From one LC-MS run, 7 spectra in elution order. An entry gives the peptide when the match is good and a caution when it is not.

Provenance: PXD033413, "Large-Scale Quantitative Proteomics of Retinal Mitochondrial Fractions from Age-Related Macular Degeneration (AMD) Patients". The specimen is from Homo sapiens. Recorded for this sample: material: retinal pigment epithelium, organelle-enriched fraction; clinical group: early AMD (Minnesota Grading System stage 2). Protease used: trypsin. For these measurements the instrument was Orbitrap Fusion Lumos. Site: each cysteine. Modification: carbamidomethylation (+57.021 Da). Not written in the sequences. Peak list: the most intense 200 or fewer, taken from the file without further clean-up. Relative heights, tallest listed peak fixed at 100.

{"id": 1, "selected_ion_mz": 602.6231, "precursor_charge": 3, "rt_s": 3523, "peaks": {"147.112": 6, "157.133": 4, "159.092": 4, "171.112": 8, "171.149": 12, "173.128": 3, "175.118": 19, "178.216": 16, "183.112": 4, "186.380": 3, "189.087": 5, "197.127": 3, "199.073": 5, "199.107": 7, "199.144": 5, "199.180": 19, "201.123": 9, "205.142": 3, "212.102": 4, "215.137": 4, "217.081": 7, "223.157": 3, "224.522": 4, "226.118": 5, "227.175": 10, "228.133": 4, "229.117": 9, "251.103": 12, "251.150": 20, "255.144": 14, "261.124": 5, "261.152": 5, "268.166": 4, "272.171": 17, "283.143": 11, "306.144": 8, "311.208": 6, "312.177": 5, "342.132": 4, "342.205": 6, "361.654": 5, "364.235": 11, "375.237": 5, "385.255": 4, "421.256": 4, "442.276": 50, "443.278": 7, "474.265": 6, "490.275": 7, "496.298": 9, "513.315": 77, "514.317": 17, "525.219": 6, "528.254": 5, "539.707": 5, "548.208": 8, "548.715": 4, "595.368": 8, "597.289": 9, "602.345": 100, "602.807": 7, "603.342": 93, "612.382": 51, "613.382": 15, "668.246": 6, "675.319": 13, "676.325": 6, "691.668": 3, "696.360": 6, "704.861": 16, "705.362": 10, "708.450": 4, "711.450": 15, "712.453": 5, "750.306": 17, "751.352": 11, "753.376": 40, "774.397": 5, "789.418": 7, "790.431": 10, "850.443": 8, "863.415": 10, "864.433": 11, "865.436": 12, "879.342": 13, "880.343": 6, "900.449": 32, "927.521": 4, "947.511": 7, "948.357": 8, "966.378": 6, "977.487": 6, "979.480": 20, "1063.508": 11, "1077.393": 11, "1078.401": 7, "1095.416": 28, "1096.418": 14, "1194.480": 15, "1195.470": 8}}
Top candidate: GQD[Dehydrated]HCGIESEVVAGIPR
Probability correct: 0.80
Next best: GQDHCGIE[Dehydrated]SEVVAGIPR (confidence 0.05)
These differ only in where the modification sits.
Source protein: Cathepsin B (CTSB, P07858)
Neutral mass: 1804.847 Da
Identified fragments (first sequence): int(GI) at 171.112, int(VV-CO) at 171.149, y1 at 175.118, int(ES-CO) at 189.087, int(ES-H2O) at 199.073, int(VV) at 199.144, int(EV-CO) at 201.123, int(ES) at 217.081, int(VAG) at 228.133, int(EV) at 229.117, y2-NH3 at 255.144, int(GIP) at 268.166, y2 at 272.171, y3 at 385.255, y4 at 442.276, y4 isotope at 443.278, y5 at 513.315, y5 isotope at 514.317, b10++ at 548.208, b10++ isotope at 548.715, y6 at 612.382, y6 isotope at 613.382, y7 at 711.450, y7 isotope at 712.453, b7 at 750.306, y14-H2O++ at 753.376, b8 at 879.342, b8 isotope at 880.343, y9 at 927.521, b9-H2O at 948.357, b9 at 966.378, b10-H2O at 1077.393, b10-H2O isotope at 1078.401, b10 at 1095.416, b10 isotope at 1096.418, b11 at 1194.480

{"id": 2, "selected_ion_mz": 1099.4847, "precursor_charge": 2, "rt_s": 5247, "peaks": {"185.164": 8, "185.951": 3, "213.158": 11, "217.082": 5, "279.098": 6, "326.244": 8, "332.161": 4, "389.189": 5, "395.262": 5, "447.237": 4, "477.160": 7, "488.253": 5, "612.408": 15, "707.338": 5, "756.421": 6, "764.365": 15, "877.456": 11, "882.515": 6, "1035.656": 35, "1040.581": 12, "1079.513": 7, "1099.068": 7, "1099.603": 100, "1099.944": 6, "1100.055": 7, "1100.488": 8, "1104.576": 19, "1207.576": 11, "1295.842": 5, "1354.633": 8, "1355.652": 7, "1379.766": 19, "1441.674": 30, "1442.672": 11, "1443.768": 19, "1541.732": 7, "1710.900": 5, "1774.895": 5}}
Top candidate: SEYDYVSFQSDIGPYQSGR
Probability correct: 0.99
Chemical formula: C97H136N24O35
Source protein: Secreted frizzled-related protein 1 (SFRP1, Q8N474)
Neutral mass: 2196.955 Da
Identified fragments: b2 at 217.082, y4 at 447.237, b4-H2O at 477.160, y6 at 707.338, y7 at 764.365, y8 at 877.456, y10 at 1079.513, y11 at 1207.576, y12 at 1354.633, y13 at 1441.674, y13 isotope at 1442.672

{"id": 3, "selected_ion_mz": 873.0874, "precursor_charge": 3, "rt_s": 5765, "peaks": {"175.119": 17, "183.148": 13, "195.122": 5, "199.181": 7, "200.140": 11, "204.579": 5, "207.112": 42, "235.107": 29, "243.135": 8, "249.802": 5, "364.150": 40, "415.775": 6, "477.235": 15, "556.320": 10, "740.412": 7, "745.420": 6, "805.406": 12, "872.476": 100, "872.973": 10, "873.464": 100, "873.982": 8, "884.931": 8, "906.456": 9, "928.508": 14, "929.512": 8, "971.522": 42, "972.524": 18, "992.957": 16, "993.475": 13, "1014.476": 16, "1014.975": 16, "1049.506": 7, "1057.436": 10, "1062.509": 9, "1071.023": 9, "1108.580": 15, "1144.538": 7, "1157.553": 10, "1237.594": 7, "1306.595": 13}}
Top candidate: SFELLSESDGALMEHPEVSQVR[Deamidated]R
Probability correct: 0.75
Next best: SFELLSESDGALMEHPEVSQ[Deamidated]VRR (confidence 0.10)
These differ only in where the modification sits.
Source protein: Bestrophin-1 (BEST1, O76090)
Neutral mass: 2616.240 Da
Identified fragments (first sequence): y1 at 175.119, a2 at 207.112, b2 at 235.107, int(EL) at 243.135, b3 at 364.150, b4 at 477.235, y6 at 745.420, y14++ at 805.406, y8 at 971.522, y8 isotope at 972.524, y18++ at 1014.476, y18++ isotope at 1014.975, y19-NH3++ at 1062.509, y19++ at 1071.023, y9 at 1108.580

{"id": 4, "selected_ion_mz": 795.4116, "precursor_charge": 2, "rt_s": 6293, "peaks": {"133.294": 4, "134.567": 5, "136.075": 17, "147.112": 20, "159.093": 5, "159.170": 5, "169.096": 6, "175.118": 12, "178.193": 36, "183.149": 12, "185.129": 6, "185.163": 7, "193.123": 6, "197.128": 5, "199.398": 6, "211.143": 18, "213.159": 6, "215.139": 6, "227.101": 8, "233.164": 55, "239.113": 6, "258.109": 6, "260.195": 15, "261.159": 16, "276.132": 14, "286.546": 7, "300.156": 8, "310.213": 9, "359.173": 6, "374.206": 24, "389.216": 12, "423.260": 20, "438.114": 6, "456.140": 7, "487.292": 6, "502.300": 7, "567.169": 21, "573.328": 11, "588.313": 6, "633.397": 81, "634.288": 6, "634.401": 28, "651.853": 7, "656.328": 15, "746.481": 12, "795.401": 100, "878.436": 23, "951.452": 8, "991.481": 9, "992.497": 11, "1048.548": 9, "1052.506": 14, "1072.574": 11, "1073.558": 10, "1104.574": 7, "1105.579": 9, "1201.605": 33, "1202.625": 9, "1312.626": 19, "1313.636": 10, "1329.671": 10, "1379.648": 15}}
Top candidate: LFQED[Dehydrated]NDIPLYLK
Probability correct: 0.45
Next best: LFQEDND[Dehydrated]IPLYLK (confidence 0.45)
These differ only in where the modification sits.
Source protein: Cytochrome c oxidase subunit 7A1, mitochondrial (COX7A1, P24310)
Neutral mass: 1588.809 Da
Identified fragments (first sequence): imm(Y) at 136.075, y1 at 147.112, int(IP-CO) at 183.149, int(IP) at 211.143, a2 at 233.164, int(QE) at 258.109, y2 at 260.195, b2 at 261.159, int(FQ) at 276.132, int(PLY) at 374.206, b3 at 389.216, y3 at 423.260, int(IPLY) at 487.292, y5 at 633.397, y5 isotope at 634.401, y11-H2O++ at 656.328, y6 at 746.481, y9 at 1072.574, y10 at 1201.605, b11-H2O at 1312.626, b11-H2O isotope at 1313.636, y11 at 1329.671

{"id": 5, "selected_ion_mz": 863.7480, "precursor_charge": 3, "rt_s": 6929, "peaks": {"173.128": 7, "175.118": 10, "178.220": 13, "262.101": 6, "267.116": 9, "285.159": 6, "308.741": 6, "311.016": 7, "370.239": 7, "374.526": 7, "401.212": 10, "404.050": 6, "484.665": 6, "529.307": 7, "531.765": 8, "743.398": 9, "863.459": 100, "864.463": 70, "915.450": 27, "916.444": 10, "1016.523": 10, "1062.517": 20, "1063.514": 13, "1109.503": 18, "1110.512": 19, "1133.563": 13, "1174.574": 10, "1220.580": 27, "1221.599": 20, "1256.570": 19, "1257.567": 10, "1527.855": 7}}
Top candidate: VANILHDDCAFLSAFGDVS[Formyl]KPER
Probability correct: 0.85
Chemical formula: C113H173N31O37S
Source protein: Endoplasmic reticulum resident protein 44 (ERP44, Q9BS26)
Neutral mass: 2588.222 Da
Identified fragments: y1 at 175.118, b3 at 285.159, y3 at 401.212, y4 at 529.307, y9++ at 531.765, y6 at 743.398, y8 at 915.450, y9 at 1062.517, y9 isotope at 1063.514, b10 at 1109.503, b10 isotope at 1110.512, y10 at 1133.563, y11 at 1220.580, b11 at 1256.570, b11 isotope at 1257.567

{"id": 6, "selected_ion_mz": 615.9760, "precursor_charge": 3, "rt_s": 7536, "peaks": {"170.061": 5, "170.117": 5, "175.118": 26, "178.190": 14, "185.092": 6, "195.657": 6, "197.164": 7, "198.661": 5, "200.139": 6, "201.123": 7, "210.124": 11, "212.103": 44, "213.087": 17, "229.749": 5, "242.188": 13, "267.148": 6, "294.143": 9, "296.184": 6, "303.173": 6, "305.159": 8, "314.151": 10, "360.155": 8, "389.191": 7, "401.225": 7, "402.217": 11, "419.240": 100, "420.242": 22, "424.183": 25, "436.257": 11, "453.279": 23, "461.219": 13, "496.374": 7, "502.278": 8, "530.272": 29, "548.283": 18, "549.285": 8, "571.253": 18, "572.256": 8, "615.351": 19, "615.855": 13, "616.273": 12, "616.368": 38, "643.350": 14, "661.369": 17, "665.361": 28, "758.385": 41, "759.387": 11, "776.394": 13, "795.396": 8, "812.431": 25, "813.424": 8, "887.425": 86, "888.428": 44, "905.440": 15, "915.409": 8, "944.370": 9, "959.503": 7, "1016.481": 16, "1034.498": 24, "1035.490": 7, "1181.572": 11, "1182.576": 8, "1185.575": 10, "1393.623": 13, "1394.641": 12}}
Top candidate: KIPNPDFFED[Dehydrated]LEPFR
Probability correct: 0.85
Chemical formula: C88H124N20O24
Source protein: Calnexin (CANX, P27824)
Neutral mass: 1844.906 Da
Identified fragments: y1 at 175.118, int(PD-CO) at 185.092, y3++ at 210.124, int(PN) at 212.103, int(PD) at 213.087, b2 at 242.188, y2-NH3 at 305.159, int(PDF) at 360.155, y3-NH3 at 402.217, y3 at 419.240, y3 isotope at 420.242, int(PNPD) at 424.183, b4-NH3 at 436.257, b4 at 453.279, y4-H2O at 530.272, y4 at 548.283, y4 isotope at 549.285, int(PNPDF) at 571.253, int(PNPDF) isotope at 572.256, y5-H2O at 643.350, y5 at 661.369, b6 at 665.361, y6 at 758.385, y6 isotope at 759.387, b7-NH3 at 795.396, b7 at 812.431, y7 at 887.425, y7 isotope at 888.428, b8 at 959.503, y8-H2O at 1016.481, y8 at 1034.498, y9 at 1181.572, y9 isotope at 1182.576, b10 at 1185.575, y11 at 1393.623

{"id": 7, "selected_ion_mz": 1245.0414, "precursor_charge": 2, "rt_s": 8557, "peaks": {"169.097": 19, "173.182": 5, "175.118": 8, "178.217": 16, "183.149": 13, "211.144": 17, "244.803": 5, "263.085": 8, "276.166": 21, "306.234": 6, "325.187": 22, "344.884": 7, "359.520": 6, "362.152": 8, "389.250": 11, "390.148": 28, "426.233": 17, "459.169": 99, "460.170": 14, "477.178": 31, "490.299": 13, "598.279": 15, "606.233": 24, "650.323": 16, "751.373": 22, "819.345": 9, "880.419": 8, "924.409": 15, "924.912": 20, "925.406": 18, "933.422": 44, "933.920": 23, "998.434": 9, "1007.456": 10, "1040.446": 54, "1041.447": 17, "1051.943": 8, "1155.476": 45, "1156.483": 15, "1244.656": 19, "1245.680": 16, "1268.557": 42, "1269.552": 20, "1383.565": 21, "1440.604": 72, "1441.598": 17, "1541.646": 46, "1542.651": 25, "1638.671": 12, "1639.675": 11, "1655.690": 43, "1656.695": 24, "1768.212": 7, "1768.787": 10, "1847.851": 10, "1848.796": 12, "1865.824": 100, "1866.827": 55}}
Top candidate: unknown
Neutral mass: 2488.068 Da